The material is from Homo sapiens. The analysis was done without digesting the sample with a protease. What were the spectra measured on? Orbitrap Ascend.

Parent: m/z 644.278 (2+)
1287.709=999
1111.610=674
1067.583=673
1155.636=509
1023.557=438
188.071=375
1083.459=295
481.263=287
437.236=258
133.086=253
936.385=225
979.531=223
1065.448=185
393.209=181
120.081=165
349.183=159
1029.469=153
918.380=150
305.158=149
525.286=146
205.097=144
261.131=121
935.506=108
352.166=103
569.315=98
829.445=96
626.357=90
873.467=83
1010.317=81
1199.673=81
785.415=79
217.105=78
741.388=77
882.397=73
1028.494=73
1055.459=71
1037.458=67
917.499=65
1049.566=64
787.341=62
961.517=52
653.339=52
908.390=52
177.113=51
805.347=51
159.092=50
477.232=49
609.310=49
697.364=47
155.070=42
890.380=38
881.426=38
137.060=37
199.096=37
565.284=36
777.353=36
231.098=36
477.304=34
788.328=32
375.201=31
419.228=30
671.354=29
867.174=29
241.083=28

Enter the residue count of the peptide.
Peptide length = 9 residues.

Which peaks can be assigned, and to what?
205.097 -> y1 | 352.166 -> y2 | 882.397 -> y6 | 1029.469 -> y7 | 805.347 -> b6 | 936.385 -> b7 | 1083.459 -> b8 | 241.083 -> b2-H2O | 787.341 -> b6-H2O | 788.328 -> b6-NH3 | 918.380 -> b7-H2O | 1065.448 -> b8-H2O | 231.098 -> a2 | 777.353 -> a6 | 908.390 -> a7 | 1055.459 -> a8 | 120.081 -> imm(F) | 159.092 -> imm(W)

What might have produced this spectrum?
EEFNREMFW (confidence 0.99)